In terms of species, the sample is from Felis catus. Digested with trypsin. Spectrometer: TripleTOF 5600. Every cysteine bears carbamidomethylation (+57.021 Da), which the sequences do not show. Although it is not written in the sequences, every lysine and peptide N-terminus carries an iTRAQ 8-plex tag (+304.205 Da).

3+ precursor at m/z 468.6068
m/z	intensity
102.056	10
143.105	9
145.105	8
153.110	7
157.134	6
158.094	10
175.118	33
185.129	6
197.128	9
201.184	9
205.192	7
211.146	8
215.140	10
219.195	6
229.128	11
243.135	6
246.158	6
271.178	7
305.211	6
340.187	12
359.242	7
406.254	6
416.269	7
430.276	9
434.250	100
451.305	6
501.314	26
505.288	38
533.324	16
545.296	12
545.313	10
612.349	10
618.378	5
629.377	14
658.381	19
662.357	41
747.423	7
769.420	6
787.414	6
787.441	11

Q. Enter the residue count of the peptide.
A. It has 10 residues.

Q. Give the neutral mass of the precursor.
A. 1402.799 Da = 3 × (m/z − 1.00728).

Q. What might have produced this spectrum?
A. EVELQAALAR
Conf.: 0.99

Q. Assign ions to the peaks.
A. immonium E = 102.056, int. AL-CO = 157.134, y1-NH3+ = 158.094, y1+ = 175.118, int. AL = 185.129, int. EL-CO = 215.140, y2-NH3+ = 229.128, int. EL = 243.135, y2+ = 246.158, intact tag = 305.211, y3+ = 359.242, a1+ = 406.254, y4+ = 430.276, b1+ = 434.250, y5+ = 501.314, b2+ = 533.324, y6-NH3+ = 612.349, y6+ = 629.377, b3+ = 662.357

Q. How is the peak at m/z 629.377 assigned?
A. The signal at m/z 629.377 corresponds to y6+, namely the last 6 residues (QAALAR), charge 1+.

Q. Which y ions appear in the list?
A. y1, y2, y3, y4, y5 and y6.

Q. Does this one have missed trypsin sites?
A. Missed sites: 0.

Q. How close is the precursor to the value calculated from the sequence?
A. The calculated value is m/z 468.6102, and the resulting error is -7.2 ppm.